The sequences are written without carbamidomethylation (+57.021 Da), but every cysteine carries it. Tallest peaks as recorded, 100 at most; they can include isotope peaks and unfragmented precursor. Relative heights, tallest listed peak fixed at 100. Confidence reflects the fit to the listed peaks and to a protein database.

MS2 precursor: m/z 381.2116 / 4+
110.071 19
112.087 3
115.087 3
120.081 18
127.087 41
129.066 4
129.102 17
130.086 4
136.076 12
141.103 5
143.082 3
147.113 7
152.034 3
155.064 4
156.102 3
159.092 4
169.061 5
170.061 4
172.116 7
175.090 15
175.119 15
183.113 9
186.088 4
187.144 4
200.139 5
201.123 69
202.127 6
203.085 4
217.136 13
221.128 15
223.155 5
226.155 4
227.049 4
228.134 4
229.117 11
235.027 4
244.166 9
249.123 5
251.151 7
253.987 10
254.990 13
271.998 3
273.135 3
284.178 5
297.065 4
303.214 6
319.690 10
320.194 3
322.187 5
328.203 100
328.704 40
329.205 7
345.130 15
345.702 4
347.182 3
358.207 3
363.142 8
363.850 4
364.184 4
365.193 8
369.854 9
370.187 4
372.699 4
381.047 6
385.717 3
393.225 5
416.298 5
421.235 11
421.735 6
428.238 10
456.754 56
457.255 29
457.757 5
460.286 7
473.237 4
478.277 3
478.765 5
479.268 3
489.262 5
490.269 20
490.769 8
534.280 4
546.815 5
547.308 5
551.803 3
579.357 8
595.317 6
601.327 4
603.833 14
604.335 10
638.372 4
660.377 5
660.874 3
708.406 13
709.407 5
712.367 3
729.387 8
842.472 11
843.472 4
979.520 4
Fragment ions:
147.11,y1 +K
244.17,y2 +P
358.21,y3 +N
473.24,y4 +D
601.33,y5 +K
729.39,y6 +Q
365.19,y6^2+
842.47,y7 +I
979.52,y8 +H
490.27,y8^2+
546.82,y9^2+ +L
603.83,y10^2+ +N
660.38,y11^2+ +I
203.09,b2 +AM
129.10,y1-H2O
130.09,y1-NH3
226.16,y2-H2O
712.37,y6-NH3
595.32,y10-NH3^2+
175.09,a2
110.07,immonium H
490.77,y8^2+ isotope
604.34,y10^2+ isotope
660.87,y11^2+ isotope
843.47,y7 isotope
Putative peptide: AMINLHIQKDNPK (almost certain, 99%)
Mods: none
Formula: C66H112N20O19S
Calculated mass: 1520.8133 Da
Protein match: CDGSH iron-sulfur domain-containing protein 1 (CISD1, Q9NZ45)

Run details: The study covers Homo sapiens and Mus musculus. Proteins were subjected to digestion with trypsin. Instrument: Q Exactive.